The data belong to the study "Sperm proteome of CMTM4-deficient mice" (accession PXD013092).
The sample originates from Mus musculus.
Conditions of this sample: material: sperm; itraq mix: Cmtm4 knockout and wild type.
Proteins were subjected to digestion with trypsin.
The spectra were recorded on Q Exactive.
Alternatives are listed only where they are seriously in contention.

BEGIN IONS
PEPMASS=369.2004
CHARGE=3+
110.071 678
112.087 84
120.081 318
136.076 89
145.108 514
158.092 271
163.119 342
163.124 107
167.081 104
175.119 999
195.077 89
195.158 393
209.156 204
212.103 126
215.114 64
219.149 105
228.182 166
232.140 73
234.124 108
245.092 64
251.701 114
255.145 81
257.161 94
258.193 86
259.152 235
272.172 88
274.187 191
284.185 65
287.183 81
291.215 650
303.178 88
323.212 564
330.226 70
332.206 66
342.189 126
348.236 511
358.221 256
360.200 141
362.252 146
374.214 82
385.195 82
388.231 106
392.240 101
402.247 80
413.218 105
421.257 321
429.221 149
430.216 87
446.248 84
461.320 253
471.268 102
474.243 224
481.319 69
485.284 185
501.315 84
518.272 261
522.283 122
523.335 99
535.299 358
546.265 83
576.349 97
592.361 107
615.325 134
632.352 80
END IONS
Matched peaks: y1 at 175.119; y2 at 274.187; y3 at 421.257; y4 at 535.299; y5 at 632.352; b1 at 259.152; b2 at 360.200; b3 at 474.243; y1-NH3 at 158.092; y2-NH3 at 257.161; y4-NH3 at 518.272; y5-NH3 at 615.325; b2-H2O at 342.189; a2 at 332.206; a3 at 446.248; immonium R-NH3 at 112.087; immonium F at 120.081; tag ion at 145.108
Proposed sequence: [iTRAQ4plex]-NTNPNFVR, secure, 99%
Monoisotopic mass: 1104.5798 Da; Matched intensity: 37%; Bond coverage: 7 of 7; Order not fixed by the main ion series: none